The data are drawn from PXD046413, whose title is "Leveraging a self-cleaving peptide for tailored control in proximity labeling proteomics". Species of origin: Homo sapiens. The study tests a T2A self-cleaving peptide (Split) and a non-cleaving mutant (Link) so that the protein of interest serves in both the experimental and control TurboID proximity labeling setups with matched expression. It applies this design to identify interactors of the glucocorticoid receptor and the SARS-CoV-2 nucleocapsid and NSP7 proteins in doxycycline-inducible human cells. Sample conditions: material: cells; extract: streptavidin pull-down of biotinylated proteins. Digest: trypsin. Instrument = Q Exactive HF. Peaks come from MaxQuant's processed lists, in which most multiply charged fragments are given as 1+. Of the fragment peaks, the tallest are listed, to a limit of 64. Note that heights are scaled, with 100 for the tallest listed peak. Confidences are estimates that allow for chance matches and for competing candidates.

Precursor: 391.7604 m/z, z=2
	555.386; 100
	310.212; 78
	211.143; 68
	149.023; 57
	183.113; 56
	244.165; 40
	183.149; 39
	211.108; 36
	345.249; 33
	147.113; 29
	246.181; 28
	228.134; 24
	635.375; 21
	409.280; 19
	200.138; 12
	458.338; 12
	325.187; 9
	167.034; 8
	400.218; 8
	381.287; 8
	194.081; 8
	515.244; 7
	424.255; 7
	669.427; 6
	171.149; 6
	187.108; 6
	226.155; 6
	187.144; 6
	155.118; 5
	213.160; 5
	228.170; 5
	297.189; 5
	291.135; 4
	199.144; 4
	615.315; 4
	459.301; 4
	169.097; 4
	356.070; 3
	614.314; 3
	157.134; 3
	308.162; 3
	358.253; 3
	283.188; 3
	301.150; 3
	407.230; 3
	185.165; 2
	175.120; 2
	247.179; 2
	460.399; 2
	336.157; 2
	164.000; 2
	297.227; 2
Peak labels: 147.113 is y1 +K; 246.181 is y2 +V; 345.249 is y3 +V; 458.338 is y4 +I; 555.386 is y5 +P; 669.427 is y6 +N; 228.134 is b2 +LN; 325.187 is b3 +P; 228.170 is y2-H2O; 211.108 is b2-NH3; 308.162 is b3-NH3; 200.138 is a2; 297.189 is a3; 310.212 is PIV internal; 409.280 is PIVV internal; 424.255 is NPIV internal
Peptide: LNPIVVK - 99%
Calculated mass: 781.5062 Da | Precursor mass error: +0.1 ppm | Share of listed intensity explained: 50% | Bonds covered: 6 of 6 | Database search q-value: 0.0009 | Source protein: Symplekin (SYMPK, Q92797) | Taxon: Homo sapiens | Observed mass: 781.506 Da | Order taken from the database: none